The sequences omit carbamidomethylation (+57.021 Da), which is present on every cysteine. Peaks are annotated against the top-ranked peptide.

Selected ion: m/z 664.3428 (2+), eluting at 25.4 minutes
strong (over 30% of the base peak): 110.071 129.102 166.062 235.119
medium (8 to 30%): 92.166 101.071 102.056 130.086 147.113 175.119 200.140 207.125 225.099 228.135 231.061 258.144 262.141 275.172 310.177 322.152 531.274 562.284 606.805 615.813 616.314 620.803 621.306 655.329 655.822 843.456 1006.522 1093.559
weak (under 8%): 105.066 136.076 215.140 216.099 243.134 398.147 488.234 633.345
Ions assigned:
- y(1)+ +K, 147.113
- y(2)+ +Q, 275.172
- y(5)+ +SAE, 562.284
- y(8)+ +PAL, 843.456
- y(9)+ +Y, 1006.522
- y(10)+ +S, 1093.559
- y(11)++ +H, 615.813
- b(2)+ +PH, 235.119
- b(3)+ +S, 322.152
- y(1)-H2O+, 129.102
- y(1)-NH3+, 130.086
- y(2)-NH3+, 258.144
- y(11)-H2O++, 606.805
- a(2)+, 207.125
- p-H2O++, 655.329
- p-NH3++, 655.822
- internal-HS, 225.099
- immonium Q, 101.071
- immonium E, 102.056
- immonium H, 110.071
- immonium Y, 136.076
- y(11)++ M+1, 616.314
Candidate: PHSYPALSAEQK - near certain, 99%
Modifications: none
Chemical formula: C59H90N16O19
Mass error: +10.7 ppm
Intensity explained: 71%
Backbone bonds with an ion: 7 of 11
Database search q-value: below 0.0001
Protein's organism: Mus musculus
Order not fixed by the main ion series: P5-L7, S8-E10

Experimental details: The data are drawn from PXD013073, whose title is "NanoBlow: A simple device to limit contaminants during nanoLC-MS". The origin of the sample is Mus musculus. The sample: material: brain tryptic digest; dose: 100 ng peptide injected. Proteins were subjected to digestion with trypsin. Data were collected with HCD fragmentation on Q Exactive.